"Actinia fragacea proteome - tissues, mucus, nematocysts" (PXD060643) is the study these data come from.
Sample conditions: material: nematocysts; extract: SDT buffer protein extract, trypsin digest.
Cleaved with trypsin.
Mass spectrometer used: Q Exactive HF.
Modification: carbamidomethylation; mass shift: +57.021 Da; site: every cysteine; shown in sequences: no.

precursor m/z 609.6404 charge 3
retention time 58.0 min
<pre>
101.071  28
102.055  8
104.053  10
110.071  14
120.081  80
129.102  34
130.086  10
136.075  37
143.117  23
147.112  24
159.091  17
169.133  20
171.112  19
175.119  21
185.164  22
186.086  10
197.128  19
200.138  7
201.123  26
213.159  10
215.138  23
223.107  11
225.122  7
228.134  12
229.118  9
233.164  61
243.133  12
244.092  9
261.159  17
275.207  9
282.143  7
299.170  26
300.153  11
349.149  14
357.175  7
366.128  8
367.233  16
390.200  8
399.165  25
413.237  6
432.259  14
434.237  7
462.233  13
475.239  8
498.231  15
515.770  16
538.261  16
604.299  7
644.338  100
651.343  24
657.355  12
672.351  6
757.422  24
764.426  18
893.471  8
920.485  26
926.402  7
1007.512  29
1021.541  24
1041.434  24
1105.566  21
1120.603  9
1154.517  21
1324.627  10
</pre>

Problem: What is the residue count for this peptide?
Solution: A total of 15 residues.

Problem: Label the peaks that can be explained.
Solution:
102.055,immonium E
120.081,immonium F
129.102,y1-H2O
130.086,y1-NH3
136.075,immonium Y
147.112,y1
233.164,a2
261.159,b2
275.207,y2
282.143,int EIG-H2O
300.153,int EIG
390.200,b3
413.237,int IEIG
926.402,y7
1041.434,y8
1154.517,y9
1324.627,y11

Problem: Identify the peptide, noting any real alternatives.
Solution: FIEIGIIDDEDYEKK 0.99
Probably co-isolated: IGQYIPDWVK (2+, m/z 609.83): b2 171.112, b3 299.170, y3 432.259, b4 462.233, y5 644.338, y6 757.422, y7 920.485, y9 1105.566